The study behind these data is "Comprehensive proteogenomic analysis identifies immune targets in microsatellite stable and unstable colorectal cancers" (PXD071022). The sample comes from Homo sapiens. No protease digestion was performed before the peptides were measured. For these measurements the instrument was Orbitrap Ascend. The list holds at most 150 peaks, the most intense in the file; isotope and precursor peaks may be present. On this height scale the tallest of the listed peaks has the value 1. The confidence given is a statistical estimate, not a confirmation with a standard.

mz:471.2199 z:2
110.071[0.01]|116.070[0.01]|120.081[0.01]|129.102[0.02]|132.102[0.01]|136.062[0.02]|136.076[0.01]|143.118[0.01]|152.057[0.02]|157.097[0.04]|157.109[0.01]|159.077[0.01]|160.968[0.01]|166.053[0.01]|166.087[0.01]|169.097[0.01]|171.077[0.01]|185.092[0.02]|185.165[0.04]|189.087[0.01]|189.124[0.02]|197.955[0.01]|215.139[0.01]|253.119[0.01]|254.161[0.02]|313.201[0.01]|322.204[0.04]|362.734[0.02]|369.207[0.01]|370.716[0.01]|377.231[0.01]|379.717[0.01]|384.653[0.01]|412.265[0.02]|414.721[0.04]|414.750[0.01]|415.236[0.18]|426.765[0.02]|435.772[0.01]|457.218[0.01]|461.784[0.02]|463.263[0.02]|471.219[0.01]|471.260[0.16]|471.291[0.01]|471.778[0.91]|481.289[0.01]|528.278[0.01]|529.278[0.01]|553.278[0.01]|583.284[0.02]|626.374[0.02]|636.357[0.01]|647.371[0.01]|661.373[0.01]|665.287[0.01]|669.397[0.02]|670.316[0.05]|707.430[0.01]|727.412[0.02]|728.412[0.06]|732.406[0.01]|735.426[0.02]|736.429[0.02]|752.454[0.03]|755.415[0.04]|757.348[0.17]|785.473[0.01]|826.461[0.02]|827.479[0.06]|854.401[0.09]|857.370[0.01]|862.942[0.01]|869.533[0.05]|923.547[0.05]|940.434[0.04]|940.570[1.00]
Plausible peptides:
#1 SPSSSRSSF	75%
#2 SPSSGEGHLA	20%
More than one peptide fits the precursor and some of the fragments.
Annotated peaks (first sequence): 120.081 [imm(F)], 157.097 [a2], 166.087 [y1], 185.092 [b2], 253.119 [y2], 471.219 [prec++], 583.284 [y5], 670.316 [y6], 757.348 [y7], 854.401 [y8]